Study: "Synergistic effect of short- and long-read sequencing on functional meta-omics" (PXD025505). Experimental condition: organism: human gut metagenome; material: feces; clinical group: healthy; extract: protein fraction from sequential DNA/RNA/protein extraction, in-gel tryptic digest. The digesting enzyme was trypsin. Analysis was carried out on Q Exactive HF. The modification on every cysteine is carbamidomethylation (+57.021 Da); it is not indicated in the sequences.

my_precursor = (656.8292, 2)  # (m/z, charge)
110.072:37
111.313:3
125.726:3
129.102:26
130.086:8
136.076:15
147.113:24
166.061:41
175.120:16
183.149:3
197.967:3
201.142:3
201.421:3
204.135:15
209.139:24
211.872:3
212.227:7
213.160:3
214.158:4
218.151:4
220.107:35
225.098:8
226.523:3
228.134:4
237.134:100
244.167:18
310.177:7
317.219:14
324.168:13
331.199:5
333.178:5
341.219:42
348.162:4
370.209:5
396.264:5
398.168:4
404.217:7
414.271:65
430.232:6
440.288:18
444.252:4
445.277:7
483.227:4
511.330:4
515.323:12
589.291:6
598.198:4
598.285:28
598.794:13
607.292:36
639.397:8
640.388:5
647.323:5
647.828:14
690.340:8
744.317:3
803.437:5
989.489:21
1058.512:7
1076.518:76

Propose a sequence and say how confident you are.
VHSGEITNAAGEK
ID confidence: 99%

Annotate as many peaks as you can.
110.072 immonium H | 129.102 y1-H2O | 130.086 y1-NH3 | 147.113 y1 | 209.139 a2 | 225.098 internal HS | 237.134 b2 | 324.168 b3 | 333.178 y3 | 404.217 y4 | 589.291 y6 | 598.285 y12-H2O(2+) | 607.292 y12(2+) | 647.828 prec-H2O(2+) | 690.340 y7 | 803.437 y8 | 989.489 y10 | 1058.512 y11-H2O | 1076.518 y11

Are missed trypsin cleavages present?
Count: 0.

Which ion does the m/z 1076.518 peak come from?
mz=1076.518; ion=y11; description=the last 11 residues (SGEITNAAGEK), charge 1+

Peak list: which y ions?
y1, y3, y4, y6, y7, y8, y10, y11 and y12.

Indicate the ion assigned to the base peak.
The peak at m/z 237.134 belongs to b2, i.e. the first 2 residues (VH), charge 1+.